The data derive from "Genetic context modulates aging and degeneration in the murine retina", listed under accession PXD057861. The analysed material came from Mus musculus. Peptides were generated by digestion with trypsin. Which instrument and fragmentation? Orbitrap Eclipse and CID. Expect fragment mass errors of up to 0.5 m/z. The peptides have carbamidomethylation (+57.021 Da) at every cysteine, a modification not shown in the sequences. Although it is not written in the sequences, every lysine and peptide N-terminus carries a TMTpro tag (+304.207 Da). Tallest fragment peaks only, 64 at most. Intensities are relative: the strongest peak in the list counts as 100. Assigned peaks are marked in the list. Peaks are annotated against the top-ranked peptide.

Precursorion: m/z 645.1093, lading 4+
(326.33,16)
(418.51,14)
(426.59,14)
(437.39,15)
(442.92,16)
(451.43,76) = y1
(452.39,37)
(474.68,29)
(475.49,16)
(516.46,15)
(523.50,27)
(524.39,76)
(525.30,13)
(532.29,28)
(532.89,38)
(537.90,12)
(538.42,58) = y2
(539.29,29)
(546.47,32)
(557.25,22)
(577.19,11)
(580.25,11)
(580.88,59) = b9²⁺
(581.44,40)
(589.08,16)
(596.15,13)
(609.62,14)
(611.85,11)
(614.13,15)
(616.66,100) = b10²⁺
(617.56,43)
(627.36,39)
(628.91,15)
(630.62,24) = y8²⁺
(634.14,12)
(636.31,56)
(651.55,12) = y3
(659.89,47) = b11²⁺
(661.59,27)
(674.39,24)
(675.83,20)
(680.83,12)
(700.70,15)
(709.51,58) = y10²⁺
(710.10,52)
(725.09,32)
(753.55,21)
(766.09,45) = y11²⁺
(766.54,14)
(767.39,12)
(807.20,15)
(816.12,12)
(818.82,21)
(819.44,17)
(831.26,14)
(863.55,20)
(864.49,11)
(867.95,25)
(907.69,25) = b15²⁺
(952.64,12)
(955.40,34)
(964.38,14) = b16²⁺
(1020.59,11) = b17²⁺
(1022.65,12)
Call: NNAASEGVLASFFNSLLSK
P(correct): 99%
Alternatives: n/a
Chemical formula: C103[13C]14H187N25[15N]4O35; Share of listed intensity explained: 31%; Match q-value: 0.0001; Taxon: Mus musculus; Observed mass: 2576.408 Da; Stretches of unproven order: N1-V8, F12-S15